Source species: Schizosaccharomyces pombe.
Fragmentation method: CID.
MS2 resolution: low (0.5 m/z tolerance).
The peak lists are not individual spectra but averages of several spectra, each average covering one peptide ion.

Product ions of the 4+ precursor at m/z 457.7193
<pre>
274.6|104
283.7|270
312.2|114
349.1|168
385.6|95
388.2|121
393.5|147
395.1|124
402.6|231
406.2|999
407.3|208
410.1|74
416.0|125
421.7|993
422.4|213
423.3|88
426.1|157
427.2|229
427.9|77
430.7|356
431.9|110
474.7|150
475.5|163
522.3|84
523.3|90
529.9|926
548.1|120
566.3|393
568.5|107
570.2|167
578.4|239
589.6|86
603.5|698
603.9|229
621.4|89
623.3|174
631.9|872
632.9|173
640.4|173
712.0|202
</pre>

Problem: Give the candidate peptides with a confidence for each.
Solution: HATVLVAHDNFGC[+57.0215]GSSR
How sure: high, 99%

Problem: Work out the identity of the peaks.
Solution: [(349.1, "y3"), (388.2, "y4-H2O"), (406.2, "y4"), (407.3, "y4 13C"), (421.7, "b12+++"), (522.3, "b5"), (529.9, "b10++"), (566.3, "y5"), (603.5, "b11++"), (621.4, "b6"), (623.3, "y6"), (631.9, "b12++"), (712.0, "b13++")]

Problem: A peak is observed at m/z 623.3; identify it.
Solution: m/z 623.3: y6, the last 6 residues (GCGSSR), charge 1+.

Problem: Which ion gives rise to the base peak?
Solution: It is y4 at m/z 406.2: the last 4 residues (GSSR), charge 1+.

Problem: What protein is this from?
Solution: 3-isopropylmalate dehydratase (leu2, O14289), residues 603 to 619.

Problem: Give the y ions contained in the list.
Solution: y3, y4, y5 and y6.